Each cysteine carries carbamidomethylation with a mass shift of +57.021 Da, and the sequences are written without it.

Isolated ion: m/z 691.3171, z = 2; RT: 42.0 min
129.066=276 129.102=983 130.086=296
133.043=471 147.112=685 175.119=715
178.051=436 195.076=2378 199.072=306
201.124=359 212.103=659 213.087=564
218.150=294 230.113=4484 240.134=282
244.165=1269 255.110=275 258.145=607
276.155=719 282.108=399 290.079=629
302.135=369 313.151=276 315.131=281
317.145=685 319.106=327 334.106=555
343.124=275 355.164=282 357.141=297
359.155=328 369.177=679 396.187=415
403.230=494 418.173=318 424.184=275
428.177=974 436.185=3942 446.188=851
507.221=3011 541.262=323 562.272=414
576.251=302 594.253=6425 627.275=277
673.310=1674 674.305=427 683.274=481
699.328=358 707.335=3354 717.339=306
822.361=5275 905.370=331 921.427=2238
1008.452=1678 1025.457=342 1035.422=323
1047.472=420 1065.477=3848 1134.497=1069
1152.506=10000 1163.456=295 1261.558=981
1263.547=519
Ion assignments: 147.112 (y1); 276.155 (y2); 436.185 (y3); 507.221 (y4); 594.253 (y5); 707.335 (y6); 822.361 (y7); 921.427 (y8); 1008.452 (y9); 1065.477 (y10); 1152.506 (y11); 230.113 (b2); 317.145 (b3); 129.102 (y1-H2O); 130.086 (y1-NH3); 258.145 (y2-H2O); 418.173 (y3-H2O); 576.251 (y5-H2O); 1047.472 (y10-H2O); 1134.497 (y11-H2O); 1263.547 (y12-NH3); 212.103 (b2-H2O); 213.087 (b2-NH3); 357.141 (b4-NH3); 201.124 (internal IS); 290.079 (internal CE); 302.135 (internal SVD); 319.106 (internal SAC); 359.155 (internal GSVD); 133.043 (immonium C(cam))
Leading candidate: TQSGSVDISACEK
Estimated confidence: very high
Modified residues: only the fixed ones | Elemental formula: C54H92N16O24S | Theoretical neutral mass: 1380.6191 Da | Backbone bonds with an ion: 11 of 12 | From protein: MD-2-related lipid-recognition domain-containing protein (g.9919, A0A1B6GY04) | Residues: 34-46 | Precursor neutral mass: 1380.620 Da | Order not fixed by the main ion series: T1-Q2

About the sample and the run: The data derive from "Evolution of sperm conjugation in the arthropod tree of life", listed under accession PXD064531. Proteins were proteolysed with trypsin. MS used: Orbitrap Fusion Lumos.